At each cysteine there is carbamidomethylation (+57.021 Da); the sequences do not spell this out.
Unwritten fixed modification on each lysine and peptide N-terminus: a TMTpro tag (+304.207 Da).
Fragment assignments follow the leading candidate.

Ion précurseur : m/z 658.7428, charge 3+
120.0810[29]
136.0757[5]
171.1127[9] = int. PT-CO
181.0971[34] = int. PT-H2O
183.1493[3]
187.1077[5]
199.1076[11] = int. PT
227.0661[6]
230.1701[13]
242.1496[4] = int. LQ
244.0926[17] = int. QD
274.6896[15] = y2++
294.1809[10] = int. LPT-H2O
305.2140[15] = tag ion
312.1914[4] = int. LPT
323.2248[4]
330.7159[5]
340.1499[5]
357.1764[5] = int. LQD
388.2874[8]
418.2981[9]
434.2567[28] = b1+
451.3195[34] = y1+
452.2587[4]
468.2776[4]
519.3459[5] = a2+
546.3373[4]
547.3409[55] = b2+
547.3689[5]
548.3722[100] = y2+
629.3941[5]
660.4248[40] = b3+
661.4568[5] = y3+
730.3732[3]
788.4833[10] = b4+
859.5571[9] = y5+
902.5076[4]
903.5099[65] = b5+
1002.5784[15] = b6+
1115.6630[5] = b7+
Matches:
  EILQDVLPTLPK [99%]
Modifications: only the fixed ones; Formula: C79[13C]14H158N16[15N]4O25; Intensity explained: 80%; Protein match: SEC14-like lipid binding 4 (Sec14l4, D3ZUU8); Species: Rattus norvegicus; Measured neutral mass: 1973.207 Da

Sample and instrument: Sampled organism(s): Rattus norvegicus. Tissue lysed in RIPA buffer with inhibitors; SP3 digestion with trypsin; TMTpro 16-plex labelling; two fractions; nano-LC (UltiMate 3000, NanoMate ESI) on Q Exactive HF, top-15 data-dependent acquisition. Recorded for this sample: strain: Wistar (RjHan:WI), male; material: liver; fraction: 1. Enzyme used for proteolysis: trypsin. These are HCD spectra acquired on Q Exactive HF.